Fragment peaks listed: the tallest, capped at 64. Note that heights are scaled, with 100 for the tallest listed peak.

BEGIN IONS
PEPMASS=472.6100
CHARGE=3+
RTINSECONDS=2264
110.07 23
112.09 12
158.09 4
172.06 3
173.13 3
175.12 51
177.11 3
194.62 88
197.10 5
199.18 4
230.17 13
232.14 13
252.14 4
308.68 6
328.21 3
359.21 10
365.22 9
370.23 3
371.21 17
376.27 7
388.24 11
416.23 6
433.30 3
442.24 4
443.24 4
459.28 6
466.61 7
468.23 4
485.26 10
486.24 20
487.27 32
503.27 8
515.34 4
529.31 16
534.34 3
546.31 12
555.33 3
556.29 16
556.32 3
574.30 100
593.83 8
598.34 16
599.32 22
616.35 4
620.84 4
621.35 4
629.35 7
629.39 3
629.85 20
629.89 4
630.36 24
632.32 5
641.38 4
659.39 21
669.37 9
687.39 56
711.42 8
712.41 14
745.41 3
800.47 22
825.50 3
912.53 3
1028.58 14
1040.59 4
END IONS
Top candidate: [TMT6plex]-EGASILLDGRR - near certain, 99%
Modifications: a TMT 6/10/11-plex tag on the N-terminus; Elemental formula: C57[13C]4H107N18[15N]O19; Calculated mass: 1414.8095 Da; Mass error: -0.9 ppm; Share of listed intensity explained: 79%; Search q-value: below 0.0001; Species: Mus musculus
Peak assignments:
ion	m/z
Imm-R-NH3	112.09
y1-NH3	158.09
y1	175.12
y3²⁺	194.62
cleaved tag	230.17
y4²⁺	252.14
y5²⁺	308.68
b1	359.21
y6²⁺	365.22
y3-H2O	370.23
y3-NH3	371.21
y3	388.24
b2	416.23
internal LDGR	442.24
a3	459.28
precursor-H2O³⁺	466.61
y4-H2O	485.26
y4-NH3	486.24
b3	487.27
y4	503.27
y10²⁺	529.31
a4	546.31
b4-H2O	556.29
b4	574.30
y5-H2O	598.34
y5-NH3	599.32
y5	616.35
b10²⁺	621.35
a5	659.39
b5-H2O	669.37
b5	687.39
y6-H2O	711.42
y6-NH3	712.41
b6	800.47
y7-NH3	825.50
y8-NH3	912.53
b8	1028.58
y10-NH3	1040.59

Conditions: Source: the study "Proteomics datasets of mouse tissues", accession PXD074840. The sample was sourced from Mus musculus. Recorded for this sample: strain: C57BL/6N; sex: male and female mixed in TMT set. The enzyme used for digestion was trypsin. These are HCD spectra acquired on Orbitrap Exploris 240.